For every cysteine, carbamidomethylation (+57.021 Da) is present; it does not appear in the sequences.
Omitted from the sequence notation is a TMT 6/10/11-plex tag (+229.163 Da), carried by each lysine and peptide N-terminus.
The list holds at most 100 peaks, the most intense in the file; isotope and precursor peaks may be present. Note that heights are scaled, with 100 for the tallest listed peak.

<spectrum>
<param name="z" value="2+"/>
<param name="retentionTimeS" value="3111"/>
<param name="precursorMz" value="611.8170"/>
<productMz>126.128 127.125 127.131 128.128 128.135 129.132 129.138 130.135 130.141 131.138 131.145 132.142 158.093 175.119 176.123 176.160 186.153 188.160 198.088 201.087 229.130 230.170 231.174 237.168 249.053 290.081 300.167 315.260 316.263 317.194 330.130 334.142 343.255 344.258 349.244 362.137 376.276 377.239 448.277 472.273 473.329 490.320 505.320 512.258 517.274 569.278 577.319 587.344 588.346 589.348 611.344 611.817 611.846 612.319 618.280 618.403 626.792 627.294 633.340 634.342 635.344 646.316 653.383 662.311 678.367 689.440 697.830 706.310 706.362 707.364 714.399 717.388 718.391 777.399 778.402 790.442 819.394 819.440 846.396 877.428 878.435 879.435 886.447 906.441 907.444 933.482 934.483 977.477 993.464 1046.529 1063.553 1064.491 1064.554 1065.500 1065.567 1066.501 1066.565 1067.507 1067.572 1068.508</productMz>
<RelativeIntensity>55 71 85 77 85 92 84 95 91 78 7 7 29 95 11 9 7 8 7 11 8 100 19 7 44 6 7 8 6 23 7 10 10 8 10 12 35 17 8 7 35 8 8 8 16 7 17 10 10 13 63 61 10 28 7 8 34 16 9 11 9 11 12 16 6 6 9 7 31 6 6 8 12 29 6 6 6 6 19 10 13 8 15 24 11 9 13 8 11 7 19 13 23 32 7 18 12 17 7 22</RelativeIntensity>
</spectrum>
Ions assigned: 175.119 = y1 +R, 317.194 = y3 +AA, 646.316 = y6 +AEE, 846.396 = y8 +AE, 377.239 = b1 +F, 448.277 = b2 +A, 577.319 = b3 +E, 777.399 = b5 +AE, 906.441 = b6 +E, 977.477 = b7 +A, 158.093 = y1-NH3, 229.130 = y2-NH3, 300.167 = y3-NH3, 349.244 = a1, 611.817 = precursor++, 330.130 = internal-EAE, 230.170 = intact tag, 126.128 = reporter, 127.125 = reporter, 127.131 = reporter, 128.128 = reporter, 128.135 = reporter, 129.132 = reporter, 129.138 = reporter, 130.135 = reporter, 130.141 = reporter, 131.138 = reporter, 131.145 = reporter, 132.142 = reporter isotope, 176.123 = y1 isotope, 231.174 = intact tag isotope, 612.319 = precursor++ isotope, 778.402 = b5 isotope, 907.444 = b6 isotope
Proposed peptide: FAEAEEAAR [0.90]; alternatively FAEEAEAAR [0.05]
PTMs: only the fixed ones; Elemental formula: C50[13C]4H84N13[15N]O18; Error: +0.2 ppm; Bonds covered: 7 of 8; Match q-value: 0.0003; Protein: Ankyrin repeat domain-containing protein 24 (Ankrd24, Q80VM7); Position in protein: 785-793; Species: Mus musculus; Neutral mass: 1221.619 Da; Order taken from the database: A4-E5

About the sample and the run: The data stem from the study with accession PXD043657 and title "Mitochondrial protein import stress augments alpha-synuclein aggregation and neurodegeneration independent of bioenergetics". The sample comes from Mus musculus. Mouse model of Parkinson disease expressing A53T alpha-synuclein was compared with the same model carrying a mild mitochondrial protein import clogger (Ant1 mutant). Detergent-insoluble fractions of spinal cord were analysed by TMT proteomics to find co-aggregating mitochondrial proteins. The enzyme used for digestion was trypsin. MS instrument: Orbitrap Fusion Lumos.